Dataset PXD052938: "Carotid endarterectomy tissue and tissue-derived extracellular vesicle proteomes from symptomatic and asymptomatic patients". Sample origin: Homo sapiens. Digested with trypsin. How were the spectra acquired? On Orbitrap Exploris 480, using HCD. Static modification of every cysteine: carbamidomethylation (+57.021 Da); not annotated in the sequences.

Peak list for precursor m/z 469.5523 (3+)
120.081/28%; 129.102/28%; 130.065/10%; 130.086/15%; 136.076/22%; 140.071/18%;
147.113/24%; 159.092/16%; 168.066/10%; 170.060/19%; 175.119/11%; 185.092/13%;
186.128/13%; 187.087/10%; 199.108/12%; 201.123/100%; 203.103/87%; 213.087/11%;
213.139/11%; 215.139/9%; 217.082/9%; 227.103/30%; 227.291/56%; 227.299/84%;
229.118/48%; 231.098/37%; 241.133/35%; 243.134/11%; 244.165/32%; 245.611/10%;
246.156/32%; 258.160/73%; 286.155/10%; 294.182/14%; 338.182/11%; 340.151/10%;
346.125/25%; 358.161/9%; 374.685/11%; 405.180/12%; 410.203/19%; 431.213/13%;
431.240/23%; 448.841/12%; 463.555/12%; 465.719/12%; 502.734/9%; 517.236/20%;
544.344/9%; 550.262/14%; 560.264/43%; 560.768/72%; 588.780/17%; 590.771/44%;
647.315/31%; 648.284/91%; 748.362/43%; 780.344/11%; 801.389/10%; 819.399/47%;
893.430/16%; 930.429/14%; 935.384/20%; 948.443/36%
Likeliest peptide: TEDLEATSEHFK (confidence 99%)
Mods: none
Chemical formula: C60H91N15O24
Theoretical neutral mass: 1405.6361 Da
Precursor mass error: -0.8 ppm
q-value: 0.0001
Species: Homo sapiens
Observed mass: 1405.635 Da
Order taken from the database: T1-E2, S8-E9
Matched peaks:
120.081/28% [immonium F]; 129.102/28% [y1-18]; 130.065/10% [?]; 130.086/15% [y1-17]; 136.076/22% [?]; 140.071/18% [?];
147.113/24% [y1]; 159.092/16% [?]; 168.066/10% [?]; 170.060/19% [?]; 175.119/11% [?]; 185.092/13% [?];
186.128/13% [?]; 187.087/10% [?]; 199.108/12% [?]; 201.123/100% [?]; 203.103/87% [a2]; 213.087/11% [b2-18];
213.139/11% [?]; 215.139/9% [?]; 217.082/9% [?]; 227.103/30% [?]; 227.291/56% [?]; 227.299/84% [?];
229.118/48% [?]; 231.098/37% [b2]; 241.133/35% [?]; 243.134/11% [?]; 244.165/32% [?]; 245.611/10% [?];
246.156/32% [?]; 258.160/73% [?]; 286.155/10% [?]; 294.182/14% [y2]; 338.182/11% [?]; 340.151/10% [internal EDL-18];
346.125/25% [b3]; 358.161/9% [internal EDL]; 374.685/11% [y6(2+)]; 405.180/12% [?]; 410.203/19% [y7(2+)]; 431.213/13% [?];
431.240/23% [y3]; 448.841/12% [?]; 463.555/12% [?]; 465.719/12% [y8-18(2+)]; 502.734/9% [?]; 517.236/20% [?];
544.344/9% [?]; 550.262/14% [?]; 560.264/43% [?]; 560.768/72% [?]; 588.780/17% [y10(2+)]; 590.771/44% [?];
647.315/31% [y5]; 648.284/91% [?]; 748.362/43% [y6]; 780.344/11% [?]; 801.389/10% [y7-18]; 819.399/47% [y7];
893.430/16% [?]; 930.429/14% [y8-18]; 935.384/20% [?]; 948.443/36% [y8]